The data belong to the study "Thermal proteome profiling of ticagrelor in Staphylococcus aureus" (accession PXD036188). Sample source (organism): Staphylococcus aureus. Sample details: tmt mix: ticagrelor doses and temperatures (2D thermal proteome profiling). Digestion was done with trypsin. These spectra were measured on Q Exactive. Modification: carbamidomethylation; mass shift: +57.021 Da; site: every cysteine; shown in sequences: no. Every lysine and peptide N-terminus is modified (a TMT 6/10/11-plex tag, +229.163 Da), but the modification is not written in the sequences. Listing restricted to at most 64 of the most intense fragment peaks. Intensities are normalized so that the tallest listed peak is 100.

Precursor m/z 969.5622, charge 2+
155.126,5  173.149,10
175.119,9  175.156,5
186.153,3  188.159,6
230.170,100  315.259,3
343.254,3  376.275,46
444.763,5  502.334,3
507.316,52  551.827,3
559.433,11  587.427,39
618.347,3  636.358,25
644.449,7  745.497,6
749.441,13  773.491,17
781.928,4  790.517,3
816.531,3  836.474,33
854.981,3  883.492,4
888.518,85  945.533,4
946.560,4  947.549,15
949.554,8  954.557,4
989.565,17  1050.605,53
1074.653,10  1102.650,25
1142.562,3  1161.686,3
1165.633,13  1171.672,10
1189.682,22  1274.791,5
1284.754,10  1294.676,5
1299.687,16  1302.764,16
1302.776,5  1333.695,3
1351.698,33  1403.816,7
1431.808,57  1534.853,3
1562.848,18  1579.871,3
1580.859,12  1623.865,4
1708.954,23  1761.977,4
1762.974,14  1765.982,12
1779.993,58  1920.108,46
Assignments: 376.275 [y1], 507.316 [y2], 636.358 [y3], 749.441 [y4], 836.474 [y5], 949.554 [y6], 1050.605 [y7], 1165.633 [y8], 1294.676 [y9], 1351.698 [y10], 587.427 [b1], 644.449 [b2], 773.491 [b3], 888.518 [b4], 989.565 [b5], 1102.650 [b6], 551.827 [b6^2+], 1189.682 [b7], 1302.764 [b8], 1431.808 [b9], 1562.848 [b10], 781.928 [b10^2+], 618.347 [y3-H2O], 1333.695 [y10-H2O], 1171.672 [b7-H2O], 1284.754 [b8-H2O], 559.433 [a1], 745.497 [a3], 1074.653 [a6], 1161.686 [a7], 1403.816 [a9], 1534.853 [a10], 230.170 [whole tag]
Call: KGEDTISLEMK
Estimated confidence: 99%
Mods: only the fixed ones
Calculated mass: 1937.1112 Da
Error: -0.7 ppm
Matched intensity: 72%